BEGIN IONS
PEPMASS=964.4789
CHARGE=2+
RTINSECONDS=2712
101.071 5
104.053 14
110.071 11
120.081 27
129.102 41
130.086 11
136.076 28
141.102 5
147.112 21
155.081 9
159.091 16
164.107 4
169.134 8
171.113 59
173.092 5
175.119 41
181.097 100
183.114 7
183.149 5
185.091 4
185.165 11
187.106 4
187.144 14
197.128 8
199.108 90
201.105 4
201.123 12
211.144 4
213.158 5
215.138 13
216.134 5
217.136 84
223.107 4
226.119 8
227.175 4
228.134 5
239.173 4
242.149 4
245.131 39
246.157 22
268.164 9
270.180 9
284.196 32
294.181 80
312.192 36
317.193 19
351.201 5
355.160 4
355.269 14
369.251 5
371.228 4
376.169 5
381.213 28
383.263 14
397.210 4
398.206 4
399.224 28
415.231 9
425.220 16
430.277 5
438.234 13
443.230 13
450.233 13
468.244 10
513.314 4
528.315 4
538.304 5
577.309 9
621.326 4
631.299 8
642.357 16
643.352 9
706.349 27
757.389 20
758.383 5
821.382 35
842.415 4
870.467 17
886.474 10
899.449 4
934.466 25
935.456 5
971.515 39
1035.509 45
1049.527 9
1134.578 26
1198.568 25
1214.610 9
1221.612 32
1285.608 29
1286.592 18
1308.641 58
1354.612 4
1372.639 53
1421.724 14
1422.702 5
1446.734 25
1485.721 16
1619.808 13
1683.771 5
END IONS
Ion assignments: 175.119 y1 +R, 246.157 y2 +A, 317.193 y3 +A, 430.277 y4 +L, 577.309 y5 +M[Oxidation], 706.349 y6 +E, 821.382 y7 +D, 934.466 y8 +L, 1035.509 y9 +T, 1198.568 y10 +Y, 1285.608 y11 +S, 1372.639 y12 +S, 1485.721 y13 +L, 842.415 y15²⁺ +PT, 245.131 b2 +ML, 443.230 b4 +PT, 643.352 b6 +LS, 513.314 y5-CH4SO, 642.357 y6-CH4SO, 870.467 y8-CH4SO, 971.515 y9-CH4SO, 1134.578 y10-CH4SO, 1221.612 y11-CH4SO, 1308.641 y12-CH4SO, 1354.612 y12-H2O, 1421.724 y13-CH4SO, 425.220 b4-H2O, 538.304 b5-H2O, 217.136 a2, 294.181 LPT-H2O internal, 312.192 LPT internal, 399.224 PTLS internal, 104.053 imm(M), 136.076 imm(Y)
Peptide candidates:
- MLPTLSSYTLDEM[Oxidation]LAAR (secure)
Molecular formula: C83H138N20O28S2 | Monoisotopic mass: 1926.9431 Da | Intensity explained: 51% | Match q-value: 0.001 | Cleavage: one end was not made by the enzyme

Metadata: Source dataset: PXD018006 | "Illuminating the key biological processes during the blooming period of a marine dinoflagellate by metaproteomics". Organism: Prorocentrum donghaiense. Trypsin digestion, Strata-X C18 desalting, high-pH reversed-phase fractionation into 10 fractions, each analysed twice by nano-LC-MS/MS on a Q Exactive HF, data-dependent top-30 acquisition, label-free. Recorded for this sample: material: cells (field phytoplankton); setting: coastal sea, dinoflagellate bloom area; extract: tryptic peptides, high-pH reversed-phase fraction. Enzyme used for proteolysis: trypsin. Mass spectrometer: Q Exactive HF. Fragmentation method: HCD.